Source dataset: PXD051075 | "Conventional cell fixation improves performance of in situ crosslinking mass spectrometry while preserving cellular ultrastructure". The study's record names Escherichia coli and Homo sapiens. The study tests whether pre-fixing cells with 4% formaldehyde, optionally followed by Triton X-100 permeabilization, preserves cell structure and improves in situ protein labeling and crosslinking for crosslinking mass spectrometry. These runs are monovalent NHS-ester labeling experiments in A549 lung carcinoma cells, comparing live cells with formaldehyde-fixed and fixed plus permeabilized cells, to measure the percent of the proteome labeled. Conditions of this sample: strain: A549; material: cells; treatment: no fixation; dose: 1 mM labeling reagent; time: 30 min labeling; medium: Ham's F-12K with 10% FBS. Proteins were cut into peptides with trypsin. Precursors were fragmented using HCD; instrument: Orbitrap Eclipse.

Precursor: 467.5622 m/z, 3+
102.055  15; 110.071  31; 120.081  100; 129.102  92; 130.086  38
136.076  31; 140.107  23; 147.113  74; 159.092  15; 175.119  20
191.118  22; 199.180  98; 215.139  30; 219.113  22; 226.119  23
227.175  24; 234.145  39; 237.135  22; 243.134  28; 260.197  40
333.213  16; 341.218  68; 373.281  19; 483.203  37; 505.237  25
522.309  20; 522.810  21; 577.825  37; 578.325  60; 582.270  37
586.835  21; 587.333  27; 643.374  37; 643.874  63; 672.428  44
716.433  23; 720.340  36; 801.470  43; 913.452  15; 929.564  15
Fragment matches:
m/z 147.113: y1
m/z 234.145: y2
m/z 720.340: y6
m/z 237.135: b2
m/z 483.203: b4
m/z 582.270: b5
m/z 129.102: y1-H2O
m/z 130.086: y1-NH3
m/z 102.055: imm(E)
m/z 110.071: imm(H)
Peptide: HVMDVVDEELSK
Assignment confidence: confident, 99%
Close rivals: -
Modified residues: none | Formula: C59H97N15O22S | Theoretical neutral mass: 1399.6653 Da | Bond coverage: 6 of 11 | Source protein: Lon protease homolog, mitochondrial (LONP1, P36776) | Precursor neutral mass: 1399.665 Da | Order taken from the database: H1-V2, M3-D4, D7-L10